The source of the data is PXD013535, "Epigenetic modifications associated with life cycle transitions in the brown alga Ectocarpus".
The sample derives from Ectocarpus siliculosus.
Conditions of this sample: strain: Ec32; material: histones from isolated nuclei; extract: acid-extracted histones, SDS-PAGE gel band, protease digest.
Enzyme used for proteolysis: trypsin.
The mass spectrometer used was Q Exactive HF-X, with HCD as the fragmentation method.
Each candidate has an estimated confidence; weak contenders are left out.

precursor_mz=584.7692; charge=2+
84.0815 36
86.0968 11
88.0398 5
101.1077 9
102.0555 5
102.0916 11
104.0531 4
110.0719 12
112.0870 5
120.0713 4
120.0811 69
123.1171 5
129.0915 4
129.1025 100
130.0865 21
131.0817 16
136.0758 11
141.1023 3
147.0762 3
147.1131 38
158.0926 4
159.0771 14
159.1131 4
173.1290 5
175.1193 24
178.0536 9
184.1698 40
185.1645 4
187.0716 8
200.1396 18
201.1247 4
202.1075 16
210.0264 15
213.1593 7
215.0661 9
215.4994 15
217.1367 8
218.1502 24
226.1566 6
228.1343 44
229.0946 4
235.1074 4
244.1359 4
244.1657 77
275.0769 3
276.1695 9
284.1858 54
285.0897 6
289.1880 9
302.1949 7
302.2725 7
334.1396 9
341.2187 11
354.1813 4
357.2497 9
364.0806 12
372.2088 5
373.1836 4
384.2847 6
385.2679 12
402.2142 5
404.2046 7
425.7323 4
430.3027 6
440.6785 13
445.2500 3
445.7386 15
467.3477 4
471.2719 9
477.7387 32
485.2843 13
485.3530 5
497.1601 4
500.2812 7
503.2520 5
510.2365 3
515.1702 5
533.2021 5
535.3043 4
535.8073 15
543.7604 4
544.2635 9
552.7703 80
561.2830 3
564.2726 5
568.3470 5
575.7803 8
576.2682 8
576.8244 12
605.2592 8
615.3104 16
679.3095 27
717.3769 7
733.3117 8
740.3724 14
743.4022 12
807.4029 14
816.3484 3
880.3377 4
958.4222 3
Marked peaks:
147.11,y1
218.15,y2
289.19,y3
564.27,y5
679.31,y6
807.40,y7
404.20,y7++
477.74,y8++
215.07,b2
605.26,b5
733.31,b6
880.34,b7
440.68,b7++
129.10,y1-H2O
130.09,y1-NH3
200.14,y2-H2O
201.12,y2-NH3
500.28,y5-CH4SO
615.31,y6-CH4SO
743.40,y7-CH4SO
372.21,y7-CH4SO++
445.74,y8-CH4SO++
816.35,b7-CH4SO
958.42,b9-CH4SO
187.07,a2
334.14,a3
552.77,precursor-CH4SO++
84.08,imm(K-NH3)
88.04,imm(D)
101.11,imm(K)
104.05,imm(M)
120.08,imm(F)
What it could be:
1) [Acetyl]-GDFKDQM[Oxidation]AAK: near certain, 99%
Calculated monoisotopic mass: 1167.5230 Da; Precursor error: +0.7 ppm; Bond coverage: 8 of 9; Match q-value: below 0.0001; From protein: Uncharacterized protein (Esi_0125_0082, D7FJ28); Position in protein: 2-11; Observed mass: 1167.524 Da; Residues whose order the peaks leave open: G1-D2